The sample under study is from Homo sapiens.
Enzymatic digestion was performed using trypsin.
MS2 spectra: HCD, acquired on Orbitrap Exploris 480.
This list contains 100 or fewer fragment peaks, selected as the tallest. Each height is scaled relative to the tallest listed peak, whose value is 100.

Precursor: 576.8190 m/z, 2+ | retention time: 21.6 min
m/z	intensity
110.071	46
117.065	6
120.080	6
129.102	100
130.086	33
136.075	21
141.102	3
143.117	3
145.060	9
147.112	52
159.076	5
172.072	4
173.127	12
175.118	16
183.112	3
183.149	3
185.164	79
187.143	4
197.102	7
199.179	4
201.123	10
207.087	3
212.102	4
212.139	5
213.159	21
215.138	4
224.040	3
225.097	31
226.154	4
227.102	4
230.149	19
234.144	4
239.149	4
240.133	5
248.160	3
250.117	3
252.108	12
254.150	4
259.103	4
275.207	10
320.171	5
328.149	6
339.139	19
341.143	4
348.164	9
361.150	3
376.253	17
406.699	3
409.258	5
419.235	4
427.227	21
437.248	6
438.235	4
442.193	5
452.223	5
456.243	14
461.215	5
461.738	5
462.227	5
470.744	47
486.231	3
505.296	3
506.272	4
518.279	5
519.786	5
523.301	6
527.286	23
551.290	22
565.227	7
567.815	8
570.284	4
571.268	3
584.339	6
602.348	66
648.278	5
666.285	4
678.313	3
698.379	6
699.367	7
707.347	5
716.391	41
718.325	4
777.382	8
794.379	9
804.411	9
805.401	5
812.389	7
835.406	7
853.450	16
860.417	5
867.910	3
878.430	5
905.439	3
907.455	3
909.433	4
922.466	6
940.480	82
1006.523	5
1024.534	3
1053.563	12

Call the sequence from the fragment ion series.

The uncharged mass of the precursor at m/z 576.8190 (2+) is 1151.623 Da.

Here is the y series, read from the C-terminus and starting from water plus a proton (19.018):
y1 147.112: +128.094 = K
y2 275.207: +128.095 = K
y3 376.253: +101.046 = T
y4 505.296: +129.043 = E
y5 602.348: +97.052 = P
y6 716.391: +114.043 = N
y7 853.450: +137.059 = H
y8 940.480: +87.030 = S
y9 1053.563: +113.083 = L/I
Remaining mass between the last y ion and MH+: 99.07 = V

b series, read from the N-terminus, beginning at a proton (1.007):
b2 213.159: +212.152 = a gap consistent with L/I + V
b4 437.248: +224.089 = a gap consistent with H + S
b5 551.290: +114.042 = N
b7 777.382: +226.092 = a gap consistent with E + P
b8 878.430: +101.048 = T
b9 1006.523: +128.093 = K
MH+ less water exceeds the last b ion by 128.10, corresponding to K

We match the spectrum to VISHNPETKK, calculated mass 1151.630 Da. The steps do not tell L from I, so the letters chosen there are not shown by the ladders.

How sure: 99%
Assigned peaks:
| m/z | ion |
|---|---|
| 147.11 | y1 +K |
| 275.21 | y2 +K |
| 376.25 | y3 +T |
| 505.30 | y4 +E |
| 602.35 | y5 +P |
| 716.39 | y6 +N |
| 853.45 | y7 +H |
| 427.23 | y7^2 |
| 940.48 | y8 +S |
| 470.74 | y8^2 |
| 1053.56 | y9 +I |
| 527.29 | y9^2 |
| 213.16 | b2 +VI |
| 437.25 | b4 +SH |
| 551.29 | b5 +N |
| 777.38 | b7 +PE |
| 878.43 | b8 +T |
| 1006.52 | b9 +K |
| 129.10 | y1-H2O |
| 130.09 | y1-NH3 |
| 584.34 | y5-H2O |
| 698.38 | y6-H2O |
| 699.37 | y6-NH3 |
| 922.47 | y8-H2O |
| 461.74 | y8-H2O^2 |
| 462.23 | y8-NH3^2 |
| 518.28 | y9-H2O^2 |
| 419.24 | b4-H2O |
| 860.42 | b8-H2O |
| 185.16 | a2 |
| 567.82 | p-H2O^2 |
| 173.13 | int. IS-CO |
| 183.11 | int. IS-H2O |
| 197.10 | int. SH-CO |
| 201.12 | int. IS |
| 207.09 | int. SH-H2O |
| 212.10 | int. NP |
| 212.14 | int. TK-H2O |
| 225.10 | int. SH |
| 227.10 | int. PE |
| 230.15 | int. TK |
| 252.11 | int. HN |
| 328.15 | int. PET |
| 339.14 | int. SHN |
| 341.14 | int. NPE |
| 442.19 | int. NPET |
| 452.22 | int. ISHN |
| 456.24 | int. PETK |
| 110.07 | immonium H |